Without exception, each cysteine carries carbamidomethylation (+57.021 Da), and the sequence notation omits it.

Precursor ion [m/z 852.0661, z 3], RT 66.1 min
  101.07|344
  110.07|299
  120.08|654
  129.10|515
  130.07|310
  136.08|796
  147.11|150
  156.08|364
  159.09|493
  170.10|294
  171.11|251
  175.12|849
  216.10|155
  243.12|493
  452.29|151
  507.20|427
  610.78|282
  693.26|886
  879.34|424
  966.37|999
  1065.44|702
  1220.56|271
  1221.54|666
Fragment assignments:
imm Q 101.07
imm F 120.08
imm Y 136.08
imm W 159.09
internal-IG 171.11
y1 175.12
y4 507.20
b9^2 610.78
y6 693.26
y7 879.34
y8 966.37
y9 1065.44
b9 1220.56
y11 1221.54
Likeliest peptide: NPFNNRWYQIGVVSWGEGCDR, 0.90
Modified residues: only the fixed ones; Calculated monoisotopic mass: 2553.1608 Da; Backbone bonds with an ion: 8 of 20; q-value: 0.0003; From protein: Prothrombin (F2, F7BFJ1); Species: Equus caballus

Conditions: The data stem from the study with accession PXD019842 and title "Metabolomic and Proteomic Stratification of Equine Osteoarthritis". Source species: Equus caballus. The sample: material: synovial fluid; extract: ProteoMiner depleted. Digestion enzyme: trypsin. The measurements were made on Q Exactive.